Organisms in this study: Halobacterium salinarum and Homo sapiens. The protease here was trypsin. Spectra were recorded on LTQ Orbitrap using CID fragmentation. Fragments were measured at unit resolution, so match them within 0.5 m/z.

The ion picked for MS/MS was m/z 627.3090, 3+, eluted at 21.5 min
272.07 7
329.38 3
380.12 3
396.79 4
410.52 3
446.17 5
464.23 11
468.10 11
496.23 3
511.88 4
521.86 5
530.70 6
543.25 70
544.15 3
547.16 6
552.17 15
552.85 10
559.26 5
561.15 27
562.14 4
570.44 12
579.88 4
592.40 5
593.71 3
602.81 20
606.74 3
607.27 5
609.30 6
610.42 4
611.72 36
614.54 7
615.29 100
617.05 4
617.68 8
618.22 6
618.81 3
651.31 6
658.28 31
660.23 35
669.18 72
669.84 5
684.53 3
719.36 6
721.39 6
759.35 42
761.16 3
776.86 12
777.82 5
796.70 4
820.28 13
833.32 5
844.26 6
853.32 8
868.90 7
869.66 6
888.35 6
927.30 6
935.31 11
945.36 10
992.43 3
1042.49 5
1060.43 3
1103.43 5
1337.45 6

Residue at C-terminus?
Arginine (R).

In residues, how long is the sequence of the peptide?
The peptide has 18 residues.

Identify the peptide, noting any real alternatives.
GEAHVINVDGETDPSALR (near certain)

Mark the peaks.
272.07 [y5²⁺] | 380.12 [y7²⁺] | 446.17 [y4] | 464.23 [y9-H2O²⁺] | 468.10 [b9²⁺] | 530.70 [y10²⁺] | 543.25 [y5] | 544.15 [y5 iso1] | 552.17 [b11-H2O²⁺] | 561.15 [b11²⁺] | 602.81 [b12-H2O²⁺] | 607.27 [b6] | 611.72 [b12²⁺] | 658.28 [y6] | 660.23 [b13-H2O²⁺] | 669.18 [b13²⁺] | 721.39 [b7] | 759.35 [y7] | 796.70 [b16²⁺] | 820.28 [b8] | 853.32 [b17²⁺] | 888.35 [y8] | 935.31 [b9] | 945.36 [y9] | 992.43 [b10] | 1060.43 [y10] | 1103.43 [b11-H2O] | 1337.45 [b13]